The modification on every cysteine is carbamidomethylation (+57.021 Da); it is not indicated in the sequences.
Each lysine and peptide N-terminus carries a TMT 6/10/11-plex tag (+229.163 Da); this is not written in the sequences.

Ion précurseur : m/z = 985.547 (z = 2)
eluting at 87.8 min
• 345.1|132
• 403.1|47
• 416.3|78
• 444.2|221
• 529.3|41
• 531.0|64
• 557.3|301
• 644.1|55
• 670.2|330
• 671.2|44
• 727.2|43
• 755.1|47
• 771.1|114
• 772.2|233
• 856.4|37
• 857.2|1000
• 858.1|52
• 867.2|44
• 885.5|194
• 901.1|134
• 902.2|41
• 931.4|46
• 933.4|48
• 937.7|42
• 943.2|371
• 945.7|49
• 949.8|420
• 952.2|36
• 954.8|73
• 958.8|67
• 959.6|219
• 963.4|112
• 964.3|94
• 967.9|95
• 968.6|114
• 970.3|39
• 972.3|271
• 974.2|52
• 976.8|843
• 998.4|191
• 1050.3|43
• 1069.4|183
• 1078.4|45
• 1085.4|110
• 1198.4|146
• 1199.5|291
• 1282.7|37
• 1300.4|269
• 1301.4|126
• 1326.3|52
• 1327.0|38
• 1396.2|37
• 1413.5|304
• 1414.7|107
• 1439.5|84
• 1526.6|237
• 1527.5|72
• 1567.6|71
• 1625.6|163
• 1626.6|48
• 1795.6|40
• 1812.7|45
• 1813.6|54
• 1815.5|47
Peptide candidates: {"DVILTNLAEQLQNNR": 0.99}
Mods: only the fixed ones; Chemical formula: C81[13C]4H145N24[15N]O28; Calculated mass: 1969.0795 Da; From protein: HECT domain E3 ubiquitin protein ligase 4 (Hectd4, E9Q2E4); Observed mass: 1969.079 Da; Order not fixed by the main ion series: none
Assigned peaks:
• 345.1|132 [b1]
• 403.1|47 [y3]
• 416.3|78 [unknown]
• 444.2|221 [b2]
• 529.3|41 [a3]
• 531.0|64 [y4]
• 557.3|301 [b3]
• 644.1|55 [y5]
• 670.2|330 [b4]
• 671.2|44 [b4 M+1]
• 727.2|43 [unknown]
• 755.1|47 [y6-NH3]
• 771.1|114 [b5]
• 772.2|233 [y6]
• 856.4|37 [unknown]
• 857.2|1000 [a6]
• 858.1|52 [unknown]
• 867.2|44 [b6-H2O]
• 885.5|194 [b6]
• 901.1|134 [y7]
• 902.2|41 [y7 M+1]
• 931.4|46 [unknown]
• 933.4|48 [unknown]
• 937.7|42 [unknown]
• 943.2|371 [unknown]
• 945.7|49 [unknown]
• 949.8|420 [unknown]
• 952.2|36 [unknown]
• 954.8|73 [unknown]
• 958.8|67 [unknown]
• 959.6|219 [unknown]
• 963.4|112 [unknown]
• 964.3|94 [unknown]
• 967.9|95 [unknown]
• 968.6|114 [unknown]
• 970.3|39 [a7]
• 972.3|271 [y8]
• 974.2|52 [unknown]
• 976.8|843 [unknown]
• 998.4|191 [b7]
• 1050.3|43 [unknown]
• 1069.4|183 [b8]
• 1078.4|45 [unknown]
• 1085.4|110 [y9]
• 1198.4|146 [b9]
• 1199.5|291 [y10]
• 1282.7|37 [unknown]
• 1300.4|269 [y11]
• 1301.4|126 [y11 M+1]
• 1326.3|52 [unknown]
• 1327.0|38 [unknown]
• 1396.2|37 [unknown]
• 1413.5|304 [y12]
• 1414.7|107 [y12 M+1]
• 1439.5|84 [b11]
• 1526.6|237 [y13]
• 1527.5|72 [y13 M+1]
• 1567.6|71 [b12]
• 1625.6|163 [y14]
• 1626.6|48 [y14 M+1]
• 1795.6|40 [b14]
• 1812.7|45 [unknown]
• 1813.6|54 [unknown]
• 1815.5|47 [unknown]

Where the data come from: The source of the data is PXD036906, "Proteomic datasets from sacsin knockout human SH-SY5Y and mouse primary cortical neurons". The sample was prepared from Mus musculus. Proteins were subjected to digestion with trypsin. These are CID spectra. Fragment m/z values are accurate only to about 0.5.